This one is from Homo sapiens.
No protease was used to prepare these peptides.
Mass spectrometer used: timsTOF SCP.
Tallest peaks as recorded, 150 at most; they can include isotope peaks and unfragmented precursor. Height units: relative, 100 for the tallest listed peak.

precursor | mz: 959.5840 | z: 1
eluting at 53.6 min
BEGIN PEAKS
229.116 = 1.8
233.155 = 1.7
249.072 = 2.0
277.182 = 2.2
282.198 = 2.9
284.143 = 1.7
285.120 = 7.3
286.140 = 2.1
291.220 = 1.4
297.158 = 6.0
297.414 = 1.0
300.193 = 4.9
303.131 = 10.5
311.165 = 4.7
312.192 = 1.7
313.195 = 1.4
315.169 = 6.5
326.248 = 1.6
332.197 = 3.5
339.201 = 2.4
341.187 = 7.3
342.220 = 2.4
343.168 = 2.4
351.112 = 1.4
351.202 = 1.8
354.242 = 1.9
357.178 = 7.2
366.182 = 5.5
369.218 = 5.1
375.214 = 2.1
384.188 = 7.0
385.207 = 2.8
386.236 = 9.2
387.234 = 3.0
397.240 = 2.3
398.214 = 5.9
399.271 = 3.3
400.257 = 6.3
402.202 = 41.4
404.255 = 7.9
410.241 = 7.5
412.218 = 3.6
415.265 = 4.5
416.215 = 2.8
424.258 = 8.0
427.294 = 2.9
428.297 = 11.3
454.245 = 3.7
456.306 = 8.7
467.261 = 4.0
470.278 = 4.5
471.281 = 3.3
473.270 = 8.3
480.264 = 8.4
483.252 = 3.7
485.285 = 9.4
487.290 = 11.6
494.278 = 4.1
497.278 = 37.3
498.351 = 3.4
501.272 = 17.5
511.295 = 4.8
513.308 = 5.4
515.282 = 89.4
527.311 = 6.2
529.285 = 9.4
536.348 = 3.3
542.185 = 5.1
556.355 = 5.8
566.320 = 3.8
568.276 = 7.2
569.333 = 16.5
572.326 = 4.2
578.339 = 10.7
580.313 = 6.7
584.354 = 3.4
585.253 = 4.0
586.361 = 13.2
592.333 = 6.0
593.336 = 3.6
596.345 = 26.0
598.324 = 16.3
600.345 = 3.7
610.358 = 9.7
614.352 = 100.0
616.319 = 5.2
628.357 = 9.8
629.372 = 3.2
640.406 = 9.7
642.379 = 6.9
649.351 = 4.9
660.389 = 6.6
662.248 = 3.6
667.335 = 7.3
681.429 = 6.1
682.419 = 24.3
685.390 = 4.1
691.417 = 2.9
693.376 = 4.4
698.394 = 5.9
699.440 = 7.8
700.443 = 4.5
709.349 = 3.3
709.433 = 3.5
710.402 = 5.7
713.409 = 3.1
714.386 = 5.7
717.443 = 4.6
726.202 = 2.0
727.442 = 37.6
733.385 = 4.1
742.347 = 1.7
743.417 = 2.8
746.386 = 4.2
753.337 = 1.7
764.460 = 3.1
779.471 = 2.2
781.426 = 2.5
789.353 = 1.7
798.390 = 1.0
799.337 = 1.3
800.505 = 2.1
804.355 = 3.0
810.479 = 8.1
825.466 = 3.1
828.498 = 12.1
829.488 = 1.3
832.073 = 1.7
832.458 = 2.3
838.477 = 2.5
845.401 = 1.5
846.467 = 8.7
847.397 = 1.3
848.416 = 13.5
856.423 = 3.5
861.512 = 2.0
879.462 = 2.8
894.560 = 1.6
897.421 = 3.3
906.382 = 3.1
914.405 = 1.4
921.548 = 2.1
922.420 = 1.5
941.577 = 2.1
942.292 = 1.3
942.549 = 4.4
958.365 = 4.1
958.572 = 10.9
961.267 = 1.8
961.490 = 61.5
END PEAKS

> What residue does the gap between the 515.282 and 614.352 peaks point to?
Subtraction gives 99.070, which matches the residue mass of valine (V) (99.068).

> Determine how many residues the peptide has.
It contains 9 residues.

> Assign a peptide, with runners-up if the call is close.
IVSSQVLTL
Estimated probability: 99%

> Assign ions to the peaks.
y2 233.155
internal-SSQ-H2O 285.120
internal-SQV-H2O 297.158
b3 300.193
internal-SSQ 303.131
internal-SQV 315.169
b4-H2O 369.218
b4 387.234
internal-VSSQ 402.202
y4-H2O 427.294
a5 487.290
b5-H2O 497.278
b5 515.282
y5-NH3 556.355
a6 586.361
b6-H2O 596.345
b6 614.352
y6-H2O 642.379
y6 660.389
a7 699.440
a7 iso1 700.443
b7-H2O 709.433
b7-NH3 710.402
b7 727.442
b8-H2O 810.479
b8 828.498
y8-NH3 829.488
y8 846.467
prec-H2O 941.577
prec-NH3 942.549

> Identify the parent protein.
Copine-1 (CPNE1, Q99829), residues 104 to 112.

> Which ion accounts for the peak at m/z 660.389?
The peak at m/z 660.389 belongs to y6, i.e. the last 6 residues (SQVLTL), charge 1+.